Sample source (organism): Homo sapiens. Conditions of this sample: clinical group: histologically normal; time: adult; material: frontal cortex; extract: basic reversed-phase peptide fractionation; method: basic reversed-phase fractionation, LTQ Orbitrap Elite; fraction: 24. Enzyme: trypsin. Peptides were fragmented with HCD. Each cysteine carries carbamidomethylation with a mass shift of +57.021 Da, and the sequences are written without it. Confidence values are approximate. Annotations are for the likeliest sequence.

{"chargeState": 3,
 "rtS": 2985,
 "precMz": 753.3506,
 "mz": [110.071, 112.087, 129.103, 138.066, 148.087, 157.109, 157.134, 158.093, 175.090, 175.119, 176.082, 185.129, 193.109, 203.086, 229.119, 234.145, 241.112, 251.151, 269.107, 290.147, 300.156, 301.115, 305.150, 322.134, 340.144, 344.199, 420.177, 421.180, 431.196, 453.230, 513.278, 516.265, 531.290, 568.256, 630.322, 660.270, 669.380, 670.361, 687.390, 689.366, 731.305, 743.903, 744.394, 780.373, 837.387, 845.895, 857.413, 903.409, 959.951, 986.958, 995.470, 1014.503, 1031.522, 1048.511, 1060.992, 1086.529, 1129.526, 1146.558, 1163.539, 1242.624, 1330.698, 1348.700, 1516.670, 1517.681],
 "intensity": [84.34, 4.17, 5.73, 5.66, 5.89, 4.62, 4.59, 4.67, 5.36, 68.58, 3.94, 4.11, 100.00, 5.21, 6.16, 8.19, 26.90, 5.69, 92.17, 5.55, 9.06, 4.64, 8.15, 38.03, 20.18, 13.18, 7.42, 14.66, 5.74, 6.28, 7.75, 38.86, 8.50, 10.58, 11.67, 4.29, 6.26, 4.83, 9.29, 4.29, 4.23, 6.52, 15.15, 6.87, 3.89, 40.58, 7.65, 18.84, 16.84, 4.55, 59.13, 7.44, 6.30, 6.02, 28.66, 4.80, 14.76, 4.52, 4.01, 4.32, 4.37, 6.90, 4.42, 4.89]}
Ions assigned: 175.119 (y1) | 290.147 (y2) | 531.290 (y4) | 687.390 (y5) | 344.199 (y5^2+) | 1031.522 (y8) | 516.265 (y8^2+) | 1146.558 (y9) | 630.322 (y10^2+) | 780.373 (y13^2+) | 845.895 (y14^2+) | 903.409 (y15^2+) | 959.951 (y16^2+) | 995.470 (y17^2+) | 1060.992 (y18^2+) | 269.107 (b2) | 340.144 (b3) | 453.230 (b4) | 568.256 (b5) | 157.109 (y1-H2O) | 158.093 (y1-NH3) | 513.278 (y4-H2O) | 669.380 (y5-H2O) | 670.361 (y5-NH3) | 1014.503 (y8-NH3) | 1129.526 (y9-NH3) | 837.387 (y14-NH3^2+) | 986.958 (y17-NH3^2+) | 322.134 (b3-H2O) | 241.112 (a2) | 157.134 (AL-CO internal) | 175.090 (MA-CO internal) | 185.129 (AL internal) | 203.086 (MA internal) | 229.119 (LD internal) | 300.156 (ALD internal) | 301.115 (GNE internal) | 431.196 (MALD internal) | 110.071 (immonium H) | 112.087 (immonium R-NH3)
Shortlist: {"HMALDMGNEIDTQN[Deamidated]RQIDR": 0.95}
Modified residues: deamidation on N14; Calculated mass: 2257.0216 Da; Mass error: +3.7 ppm; Protein: Synaptosomal-associated protein 25 (SNAP25, P60880); Position in protein: 162-180; Precursor neutral mass: 2257.030 Da